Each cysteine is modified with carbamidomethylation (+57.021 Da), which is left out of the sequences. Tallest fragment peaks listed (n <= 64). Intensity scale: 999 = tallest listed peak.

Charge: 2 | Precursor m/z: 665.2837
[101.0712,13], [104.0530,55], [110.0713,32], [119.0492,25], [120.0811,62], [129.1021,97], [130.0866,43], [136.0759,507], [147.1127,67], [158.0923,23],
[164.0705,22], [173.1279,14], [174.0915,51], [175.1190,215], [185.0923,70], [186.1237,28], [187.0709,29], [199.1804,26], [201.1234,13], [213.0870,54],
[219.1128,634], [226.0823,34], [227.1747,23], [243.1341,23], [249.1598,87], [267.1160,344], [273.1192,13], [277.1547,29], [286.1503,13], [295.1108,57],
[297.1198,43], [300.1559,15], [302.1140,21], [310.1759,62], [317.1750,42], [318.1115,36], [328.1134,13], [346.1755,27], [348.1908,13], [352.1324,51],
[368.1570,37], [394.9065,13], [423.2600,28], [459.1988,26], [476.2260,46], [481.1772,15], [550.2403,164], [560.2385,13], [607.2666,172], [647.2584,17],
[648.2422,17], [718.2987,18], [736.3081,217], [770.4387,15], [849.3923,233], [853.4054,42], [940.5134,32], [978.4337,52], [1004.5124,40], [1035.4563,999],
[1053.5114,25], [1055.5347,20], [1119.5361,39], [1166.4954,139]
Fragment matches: 104.0530 -> M immonium; 136.0759 -> Y immonium; 158.0923 -> y1-NH3; 175.1190 -> y1; 187.0709 -> int GE; 243.1341 -> int EI; 267.1160 -> a2; 273.1192 -> y2-NH3; 295.1108 -> b2; 300.1559 -> int GEI; 302.1140 -> int WD; 318.1115 -> int MGE; 352.1324 -> b3; 459.1988 -> y3-NH3; 476.2260 -> y3; 481.1772 -> b4; 607.2666 -> y4; 718.2987 -> y5-H2O; 736.3081 -> y5; 849.3923 -> y6; 978.4337 -> y7; 1035.4563 -> y8; 1166.4954 -> y9
Peptide: YMGEIEMWDR (almost certain, 99%)
Modified residues: none
Mass error: -0.1 ppm
Intensity explained: 61%
Protein match: threonine--tRNA ligase (A0A5K4F761)
Taxon: Schistosoma mansoni
Residues the ladder does not order: W8-D9

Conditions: Species: Schistosoma mansoni. Sample details: material: esophageal fragment; time: adult, 45 days after mouse infection. The peptides come from proteins digested with trypsin.